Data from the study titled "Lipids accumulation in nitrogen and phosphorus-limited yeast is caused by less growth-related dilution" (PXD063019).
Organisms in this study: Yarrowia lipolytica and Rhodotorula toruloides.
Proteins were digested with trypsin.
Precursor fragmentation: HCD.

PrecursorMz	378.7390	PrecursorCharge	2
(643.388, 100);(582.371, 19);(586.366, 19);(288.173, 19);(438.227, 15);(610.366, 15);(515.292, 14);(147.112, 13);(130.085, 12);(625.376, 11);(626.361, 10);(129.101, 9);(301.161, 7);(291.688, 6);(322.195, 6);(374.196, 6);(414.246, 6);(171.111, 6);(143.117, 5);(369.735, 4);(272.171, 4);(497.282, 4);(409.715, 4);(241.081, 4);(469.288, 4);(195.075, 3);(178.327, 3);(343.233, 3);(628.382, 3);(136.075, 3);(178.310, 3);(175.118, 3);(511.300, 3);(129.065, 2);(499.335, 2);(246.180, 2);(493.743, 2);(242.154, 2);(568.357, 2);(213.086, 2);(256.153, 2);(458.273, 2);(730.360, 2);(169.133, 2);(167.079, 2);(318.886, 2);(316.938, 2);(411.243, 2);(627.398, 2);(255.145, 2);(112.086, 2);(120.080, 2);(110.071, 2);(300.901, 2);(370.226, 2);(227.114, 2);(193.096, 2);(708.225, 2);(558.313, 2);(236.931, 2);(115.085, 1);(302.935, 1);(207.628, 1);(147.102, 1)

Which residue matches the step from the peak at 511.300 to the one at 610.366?
Observed 99.066, residue mass 99.068, matched to valine (V).

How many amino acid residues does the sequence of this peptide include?
It has 7 residues.

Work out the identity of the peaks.
  112.086 immonium R-NH3
  129.101 y1-H2O
  130.085 y1-NH3
  143.117 a2
  147.112 y1
  171.111 b2
  207.628 b4++
  246.180 y2
  256.153 b5++
  301.161 internal GSR
  322.195 y6++
  343.233 y3
  369.735 precursor-H2O++
  370.226 precursor-NH3++
  414.246 b4
  499.335 y4
  511.300 b5
  568.357 y5-H2O
  582.371 a6
  586.366 y5
  610.366 b6
  625.376 y6-H2O
  626.361 y6-NH3
  643.388 y6

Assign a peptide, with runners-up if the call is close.
- LGSRPVK, 0.99

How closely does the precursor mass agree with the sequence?
Taking 378.7400 as the calculated m/z, the error equals -2.5 ppm.

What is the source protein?
Pre-mRNA-splicing factor RSE1 (Rt10032_c08g3614, A0A511KGV0, Rhodotorula toruloides), residues 721 to 727; number of other genes with the same peptide: 3.

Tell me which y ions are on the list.
y1, y2, y3, y4, y5 and y6.

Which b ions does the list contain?
b2, b4, b5 and b6.